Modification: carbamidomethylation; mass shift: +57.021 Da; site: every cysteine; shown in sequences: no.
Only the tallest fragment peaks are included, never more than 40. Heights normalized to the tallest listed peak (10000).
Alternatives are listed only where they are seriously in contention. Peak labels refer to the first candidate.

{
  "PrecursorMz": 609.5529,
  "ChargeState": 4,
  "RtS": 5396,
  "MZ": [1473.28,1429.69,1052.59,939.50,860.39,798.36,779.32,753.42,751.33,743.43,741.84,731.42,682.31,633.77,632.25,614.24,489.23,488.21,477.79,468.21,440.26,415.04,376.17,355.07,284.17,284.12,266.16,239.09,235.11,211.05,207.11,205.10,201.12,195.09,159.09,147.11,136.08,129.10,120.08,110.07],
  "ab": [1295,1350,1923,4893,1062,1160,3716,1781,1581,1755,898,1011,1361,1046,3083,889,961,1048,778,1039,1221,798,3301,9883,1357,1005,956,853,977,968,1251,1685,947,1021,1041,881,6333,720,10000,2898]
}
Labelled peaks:
mz,ion
110.07,H immonium
120.08,F immonium
129.10,y1-H2O
147.11,y1
159.09,W immonium
205.10,int(GF)
266.16,y2-H2O
284.17,y2
440.26,y4
468.21,b9++
614.24,b6-H2O
632.25,b6
633.77,b12-H2O++
751.33,a7
753.42,y7
779.32,b7
939.50,y8
1052.59,y9
Candidate: HHQN[Deamidated]GGFVGFDSVIWDVVGVHK - 90%
Elemental formula: C112H159N31O31
Calculated monoisotopic mass: 2434.1818 Da
Precursor error: +0.3 ppm
Matched intensity: 50%
Protein match: Aldose 1-epimerase (Galml1, Q8MR63)
Protein positions: 111-132
Taxon: Drosophila melanogaster
Residues the ladder does not order: H1-G6, V8-G9, F10-V13, D16-V18, G19-V20

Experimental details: Sample source (organism): Drosophila melanogaster. Experimental condition: strain: w1118; material: sperm from seminal vesicles; time: 7 days old; medium: cornmeal medium. Proteolysis: trypsin. MS/MS acquired on Q Exactive.